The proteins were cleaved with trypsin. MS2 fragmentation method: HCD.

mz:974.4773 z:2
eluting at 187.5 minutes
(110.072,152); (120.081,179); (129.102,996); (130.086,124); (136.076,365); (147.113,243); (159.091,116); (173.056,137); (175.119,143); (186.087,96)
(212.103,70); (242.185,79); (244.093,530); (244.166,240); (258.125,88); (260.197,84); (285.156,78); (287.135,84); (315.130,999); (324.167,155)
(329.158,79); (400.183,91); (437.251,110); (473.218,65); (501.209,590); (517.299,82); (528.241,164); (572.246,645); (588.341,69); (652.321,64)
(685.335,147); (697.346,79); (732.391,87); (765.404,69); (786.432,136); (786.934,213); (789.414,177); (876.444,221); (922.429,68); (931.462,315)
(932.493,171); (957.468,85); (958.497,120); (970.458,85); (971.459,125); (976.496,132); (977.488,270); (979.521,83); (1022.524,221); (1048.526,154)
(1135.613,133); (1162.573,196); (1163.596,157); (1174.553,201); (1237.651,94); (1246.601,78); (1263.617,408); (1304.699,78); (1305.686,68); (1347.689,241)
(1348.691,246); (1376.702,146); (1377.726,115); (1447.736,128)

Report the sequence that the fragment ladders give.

Precursor: m/z 974.4773; charge: 2+; neutral mass: 1946.940 Da.

Start at 19.018 (water plus a proton) and follow the y series from the C-terminus:
y1 147.113: +128.095 = K
y2 260.197: +113.084 = L/I
y4 517.299: +257.102 = perhaps A + W, or C(+57.02) + P, or E + Q (order unknown)
y5 588.341: +71.042 = A
y7 732.391: +144.050 = perhaps G + S (order unknown)
y8 789.414: +57.023 = G
y9 876.444: +87.030 = S
y10 977.488: +101.044 = T
y11 1048.526: +71.038 = A
y12 1162.573: +114.047 = N
y13 1263.617: +101.044 = T
y14 1376.702: +113.085 = L/I
y15 1447.736: +71.034 = A
Last y ion to MH+: 500.21 = a gap, left open

Start at 1.007 (a proton) and follow the b series from the N-terminus:
b? 173.056: +172.049 = perhaps D + G (order unknown)
b? 244.093: +71.037 = A
b? 315.130: +71.037 = A
b? 501.209: +186.079 = W
b? 572.246: +71.037 = A
b? 685.335: +113.089 = L/I
b? 971.459: +286.124 = a gap, left open

Putting the steps together: [gap 172.049]AAWALTNATSG[gap 144.050]A[gap 257.102]LK. This is not a full sequence. Leu and Ile weigh the same, so both are written L.

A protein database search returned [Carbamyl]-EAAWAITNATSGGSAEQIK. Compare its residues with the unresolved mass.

- [Carbamyl]-E: calculated 172.048, observed 172.049
- GS: calculated 144.053, observed 144.050
- EQ: calculated 257.101, observed 257.102
Peptide mass: 1946.933 Da (calculated).

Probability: 0.99
Marked peaks: {"129.102": "y1-H2O", "130.086": "y1-NH3", "147.113": "y1", "159.091": "immonium W", "173.056": "b1", "186.087": "NA internal", "242.185": "y2-H2O", "244.093": "b2", "258.125": "AW internal", "260.197": "y2", "287.135": "a3", "315.130": "b3", "473.218": "a4", "501.209": "b4", "517.299": "y4", "572.246": "b5", "588.341": "y5", "685.335": "b6", "732.391": "y7", "789.414": "y8", "876.444": "y9", "971.459": "b9", "977.488": "y10", "1048.526": "y11", "1162.573": "y12", "1246.601": "y13-NH3", "1263.617": "y13", "1376.702": "y14", "1447.736": "y15"}